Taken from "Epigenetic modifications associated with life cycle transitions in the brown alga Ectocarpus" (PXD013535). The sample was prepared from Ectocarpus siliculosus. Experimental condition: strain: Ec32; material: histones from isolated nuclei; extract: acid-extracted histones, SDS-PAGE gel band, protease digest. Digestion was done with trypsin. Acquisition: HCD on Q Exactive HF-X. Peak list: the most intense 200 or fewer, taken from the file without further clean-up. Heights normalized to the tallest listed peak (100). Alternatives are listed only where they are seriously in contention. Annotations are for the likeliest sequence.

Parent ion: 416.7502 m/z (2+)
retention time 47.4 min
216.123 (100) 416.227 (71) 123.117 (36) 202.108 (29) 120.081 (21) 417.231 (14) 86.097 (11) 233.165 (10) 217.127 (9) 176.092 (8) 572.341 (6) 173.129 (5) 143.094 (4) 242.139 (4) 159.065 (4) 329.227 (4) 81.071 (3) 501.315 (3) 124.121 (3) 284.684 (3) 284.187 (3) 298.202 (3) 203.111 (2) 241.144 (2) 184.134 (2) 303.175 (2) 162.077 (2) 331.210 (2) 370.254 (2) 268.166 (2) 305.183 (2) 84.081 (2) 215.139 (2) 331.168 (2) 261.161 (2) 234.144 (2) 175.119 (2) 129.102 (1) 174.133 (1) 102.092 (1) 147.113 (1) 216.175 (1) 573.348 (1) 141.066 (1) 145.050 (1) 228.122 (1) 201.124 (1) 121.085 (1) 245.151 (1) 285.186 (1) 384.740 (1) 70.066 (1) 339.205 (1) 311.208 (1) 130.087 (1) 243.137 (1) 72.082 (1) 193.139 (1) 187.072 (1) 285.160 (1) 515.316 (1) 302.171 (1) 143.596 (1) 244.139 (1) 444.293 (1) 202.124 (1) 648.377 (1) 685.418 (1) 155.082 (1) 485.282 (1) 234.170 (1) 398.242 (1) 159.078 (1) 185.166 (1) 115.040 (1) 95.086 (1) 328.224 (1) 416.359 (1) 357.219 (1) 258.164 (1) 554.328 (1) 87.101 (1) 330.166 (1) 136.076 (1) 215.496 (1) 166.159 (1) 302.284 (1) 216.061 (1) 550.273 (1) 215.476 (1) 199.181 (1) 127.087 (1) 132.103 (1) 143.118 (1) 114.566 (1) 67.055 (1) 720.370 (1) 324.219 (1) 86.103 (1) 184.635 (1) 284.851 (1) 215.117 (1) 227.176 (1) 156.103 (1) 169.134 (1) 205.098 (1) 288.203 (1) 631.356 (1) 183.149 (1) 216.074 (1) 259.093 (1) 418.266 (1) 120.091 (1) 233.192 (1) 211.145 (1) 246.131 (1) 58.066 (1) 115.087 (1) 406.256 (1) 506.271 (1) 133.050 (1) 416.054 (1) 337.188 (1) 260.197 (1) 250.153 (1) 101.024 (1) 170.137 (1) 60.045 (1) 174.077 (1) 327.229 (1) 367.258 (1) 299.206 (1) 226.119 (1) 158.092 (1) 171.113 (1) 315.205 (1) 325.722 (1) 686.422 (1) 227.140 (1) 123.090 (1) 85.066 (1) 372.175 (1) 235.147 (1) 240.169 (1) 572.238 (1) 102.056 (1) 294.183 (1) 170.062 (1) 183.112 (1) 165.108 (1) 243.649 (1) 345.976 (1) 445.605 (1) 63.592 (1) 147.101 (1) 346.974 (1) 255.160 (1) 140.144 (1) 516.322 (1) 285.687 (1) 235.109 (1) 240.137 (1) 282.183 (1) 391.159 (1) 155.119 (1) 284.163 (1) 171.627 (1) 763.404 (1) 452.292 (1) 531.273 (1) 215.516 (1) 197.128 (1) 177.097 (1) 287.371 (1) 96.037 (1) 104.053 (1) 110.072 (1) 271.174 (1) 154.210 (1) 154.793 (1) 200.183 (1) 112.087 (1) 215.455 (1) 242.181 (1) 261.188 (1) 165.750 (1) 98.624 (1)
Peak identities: [(147.113, "y1 +K"), (234.144, "y2 +S"), (305.183, "y3 +A"), (515.316, "y5 +PL"), (258.164, "y5(2+)"), (572.341, "y6 +G"), (261.161, "b2 +FL"), (129.102, "y1-18"), (130.087, "y1-17"), (201.124, "y4-17(2+)"), (554.328, "y6-18"), (233.165, "a2"), (60.045, "imm S"), (70.066, "imm P"), (84.081, "imm K-17"), (86.097, "imm L/I"), (120.081, "imm F"), (87.101, "imm L/I iso1"), (121.085, "imm F iso1"), (234.170, "a2 iso1"), (235.147, "y2 iso1"), (516.322, "y5 iso1"), (573.348, "y6 iso1")]
Peptide call: FLGPLASK - 95%
Modified residues: none
Precursor error: +0.5 ppm
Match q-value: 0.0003
Source protein: Ribosomal protein L3 (Esi_0110_0046, D7FHR5)
Precursor neutral mass: 831.486 Da